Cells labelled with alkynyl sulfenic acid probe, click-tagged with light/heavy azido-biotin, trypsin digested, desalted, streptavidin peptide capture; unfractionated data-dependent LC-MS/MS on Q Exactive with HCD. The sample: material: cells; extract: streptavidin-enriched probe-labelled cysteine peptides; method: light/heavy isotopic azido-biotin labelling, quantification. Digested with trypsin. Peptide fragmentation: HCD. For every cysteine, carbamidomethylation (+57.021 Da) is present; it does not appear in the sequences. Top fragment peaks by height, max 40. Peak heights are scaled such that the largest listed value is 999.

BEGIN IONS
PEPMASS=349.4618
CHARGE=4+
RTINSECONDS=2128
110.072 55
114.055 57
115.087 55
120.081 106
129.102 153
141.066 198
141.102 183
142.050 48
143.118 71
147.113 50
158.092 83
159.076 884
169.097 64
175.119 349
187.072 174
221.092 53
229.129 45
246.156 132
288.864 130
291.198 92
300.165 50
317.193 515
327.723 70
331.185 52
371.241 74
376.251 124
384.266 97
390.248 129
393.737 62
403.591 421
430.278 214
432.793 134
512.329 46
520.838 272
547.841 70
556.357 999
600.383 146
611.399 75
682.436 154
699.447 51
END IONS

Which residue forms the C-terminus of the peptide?
The residue is arginine (R).

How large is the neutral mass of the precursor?
By the relation M = (m/z − 1.00728) × 4, M is 1393.818 Da.

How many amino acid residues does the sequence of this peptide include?
The peptide is 14 residues long.

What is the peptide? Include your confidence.
DAPAGRKVGLIAAR
Probability correct: 99%

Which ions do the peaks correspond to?
175.12 y1
246.16 y2
317.19 y3
430.28 y4
600.38 y6
699.45 y7
520.84 y10²⁺
556.36 y11²⁺
371.24 y11³⁺
403.59 y12³⁺
187.07 b2
158.09 y1-NH3
229.13 y2-NH3
300.17 y3-NH3
512.33 y10-NH3²⁺
547.84 y11-NH3²⁺
159.08 a2
141.10 AP-CO internal
169.10 AP internal

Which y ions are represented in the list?
y1, y2, y3, y4, y6, y7, y10, y11 and y12.

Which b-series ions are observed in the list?
b2.

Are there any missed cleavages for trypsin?
Missed sites: 2, after R6 and K7.

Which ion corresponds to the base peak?
The ion observed at m/z 556.357 is y11²⁺. It represents the last 11 residues (AGRKVGLIAAR), charge 2+.